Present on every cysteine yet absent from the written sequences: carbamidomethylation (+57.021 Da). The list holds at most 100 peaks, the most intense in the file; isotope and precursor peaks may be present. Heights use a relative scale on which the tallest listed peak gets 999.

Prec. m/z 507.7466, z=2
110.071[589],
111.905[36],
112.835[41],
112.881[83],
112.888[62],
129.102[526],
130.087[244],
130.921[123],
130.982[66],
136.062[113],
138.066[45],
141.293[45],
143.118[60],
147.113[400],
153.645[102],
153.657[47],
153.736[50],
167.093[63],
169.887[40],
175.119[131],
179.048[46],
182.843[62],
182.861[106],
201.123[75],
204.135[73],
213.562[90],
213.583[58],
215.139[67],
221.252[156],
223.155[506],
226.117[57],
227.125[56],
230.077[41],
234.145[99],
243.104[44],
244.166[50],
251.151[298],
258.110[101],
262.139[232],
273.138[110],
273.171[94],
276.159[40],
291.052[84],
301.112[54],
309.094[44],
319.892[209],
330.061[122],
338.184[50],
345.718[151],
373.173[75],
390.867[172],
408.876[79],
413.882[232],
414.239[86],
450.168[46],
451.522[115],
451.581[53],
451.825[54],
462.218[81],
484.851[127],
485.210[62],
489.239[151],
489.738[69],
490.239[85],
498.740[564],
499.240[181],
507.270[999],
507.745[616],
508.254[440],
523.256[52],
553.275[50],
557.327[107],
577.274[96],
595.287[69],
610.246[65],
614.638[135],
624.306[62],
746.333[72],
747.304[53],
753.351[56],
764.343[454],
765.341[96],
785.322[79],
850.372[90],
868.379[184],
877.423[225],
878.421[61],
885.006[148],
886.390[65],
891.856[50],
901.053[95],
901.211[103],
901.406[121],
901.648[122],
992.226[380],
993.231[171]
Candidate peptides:
* HISNTAEDK [99%]
Mods: none
Elemental formula: C41H67N13O17
Calculated monoisotopic mass: 1013.4778 Da
Protein's organism: Saccharomyces cerevisiae
Peptide ends: one end was not made by the enzyme
Order not fixed by the main ion series: N4-T5
Marked peaks: 507.745 -> precursor++; 110.071 -> immonium H; 498.740 -> precursor-H2O++; 129.102 -> y1-H2O; 223.155 -> a2; 764.343 -> y7; 147.113 -> y1; 251.151 -> b2; 130.087 -> y1-NH3; 262.139 -> y2; 877.423 -> y8; 868.379 -> b8; 499.240 -> precursor-H2O++ isotope; 765.341 -> y7 isotope; 850.372 -> b8-H2O; 462.218 -> y4; 373.173 -> y3-H2O; 746.333 -> y7-H2O; 624.306 -> b6; 878.421 -> y8 isotope; 753.351 -> b7; 747.304 -> y7-NH3; 553.275 -> b5; 338.184 -> b3

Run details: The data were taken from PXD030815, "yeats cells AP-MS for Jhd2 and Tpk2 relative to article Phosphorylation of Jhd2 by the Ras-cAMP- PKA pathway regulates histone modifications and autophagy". Species sampled: Saccharomyces cerevisiae. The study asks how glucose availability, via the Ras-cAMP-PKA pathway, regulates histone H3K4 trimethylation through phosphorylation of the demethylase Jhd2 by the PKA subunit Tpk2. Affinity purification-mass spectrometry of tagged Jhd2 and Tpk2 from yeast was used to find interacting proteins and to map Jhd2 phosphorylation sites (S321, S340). The sample: material: affinity-purified protein complexes from cell lysate; medium: YPD rich medium; time: grown to OD600 1.0; extract: anti-FLAG or IgG bead affinity purification, on-bead trypsin digest. Proteins were digested with trypsin. The spectra come from Q Exactive HF, and fragmentation was by HCD.